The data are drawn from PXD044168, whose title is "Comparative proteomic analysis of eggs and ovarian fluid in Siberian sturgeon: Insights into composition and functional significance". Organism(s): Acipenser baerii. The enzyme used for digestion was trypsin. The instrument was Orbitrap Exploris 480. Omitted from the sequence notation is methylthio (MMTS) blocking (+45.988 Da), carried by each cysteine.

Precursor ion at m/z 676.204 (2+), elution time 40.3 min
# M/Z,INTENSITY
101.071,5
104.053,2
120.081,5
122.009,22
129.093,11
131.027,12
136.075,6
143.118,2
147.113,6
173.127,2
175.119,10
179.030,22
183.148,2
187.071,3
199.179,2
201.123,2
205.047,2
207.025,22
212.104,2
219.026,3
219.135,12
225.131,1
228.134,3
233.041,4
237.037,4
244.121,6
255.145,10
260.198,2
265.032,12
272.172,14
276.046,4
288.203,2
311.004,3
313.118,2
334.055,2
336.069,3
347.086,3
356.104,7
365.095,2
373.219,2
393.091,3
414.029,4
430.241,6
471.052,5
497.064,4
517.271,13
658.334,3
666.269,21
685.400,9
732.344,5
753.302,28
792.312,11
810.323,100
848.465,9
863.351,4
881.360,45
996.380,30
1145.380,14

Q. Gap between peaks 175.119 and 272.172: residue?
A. The observed gap, 97.053, agrees with the residue mass of proline (P), 97.053.

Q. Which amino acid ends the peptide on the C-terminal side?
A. Arginine [R].

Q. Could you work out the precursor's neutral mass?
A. Evaluating 2 × (m/z − 1.00728) gives 1350.393 Da.

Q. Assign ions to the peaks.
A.
m/z 175.119: y1
m/z 272.172: y2
m/z 373.219: y3
m/z 430.241: y4
m/z 517.271: y5
m/z 666.269: y6
m/z 753.302: y7
m/z 810.323: y8
m/z 881.360: y9
m/z 996.380: y10
m/z 1145.380: y11
m/z 207.025: b2
m/z 471.052: b4
m/z 255.145: y2-NH3
m/z 792.312: y8-H2O
m/z 863.351: y9-H2O
m/z 179.030: a2
m/z 187.071: int DA
m/z 219.026: int SC-H2O
m/z 237.037: int SC
m/z 265.032: int CD
m/z 336.069: int CDA
m/z 365.095: int AGSC
m/z 393.091: int CDAG
m/z 414.029: int CCD

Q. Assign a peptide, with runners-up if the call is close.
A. GCCDAGSCSGTPR
Probability correct: 0.99

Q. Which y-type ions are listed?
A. y1, y2, y3, y4, y5, y6, y7, y8, y9, y10 and y11.

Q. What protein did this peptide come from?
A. Zona pellucida sperm-binding protein 3 (EOD39_13615, A0A444UI73, Acipenser ruthenus), residues 341 to 353; it is shared, with other genes numbering 2.